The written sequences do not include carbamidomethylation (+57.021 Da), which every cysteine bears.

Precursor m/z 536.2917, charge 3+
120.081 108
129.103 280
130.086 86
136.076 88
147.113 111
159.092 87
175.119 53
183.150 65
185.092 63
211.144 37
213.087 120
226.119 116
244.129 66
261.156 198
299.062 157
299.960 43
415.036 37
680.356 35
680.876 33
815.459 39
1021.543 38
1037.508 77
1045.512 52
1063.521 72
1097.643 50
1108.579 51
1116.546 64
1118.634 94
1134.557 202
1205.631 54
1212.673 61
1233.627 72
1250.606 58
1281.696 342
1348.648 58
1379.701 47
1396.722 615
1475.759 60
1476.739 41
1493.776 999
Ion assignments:
- 120.081: Imm-F
- 129.103: y(1)-H2O
- 130.086: y(1)-NH3
- 136.076: Imm-Y
- 147.113: y(1)
- 183.150: a(2)
- 185.092: internal-PS
- 211.144: b(2)
- 213.087: internal-PD
- 244.129: y(2)-NH3
- 261.156: y(2)
- 815.459: y(8)
- 1118.634: y(10)
- 1281.696: y(11)
- 1379.701: y(12)-NH3
- 1396.722: y(12)
- 1475.759: y(13)-H2O
- 1476.739: y(13)-NH3
- 1493.776: y(13)
Possible identities:
- LPDYFRPSLSAVNK | very strong, 98%
Mods: none; Chemical formula: C74H115N19O21; Error: +1.1 ppm; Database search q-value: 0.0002

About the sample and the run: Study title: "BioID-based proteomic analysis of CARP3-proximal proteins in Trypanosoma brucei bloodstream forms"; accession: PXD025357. Sample origin: Trypanosoma brucei. Digest: trypsin. Spectrometer: Q Exactive. Multiply charged fragments may be listed at their singly charged m/z, since the data were charge-deconvoluted.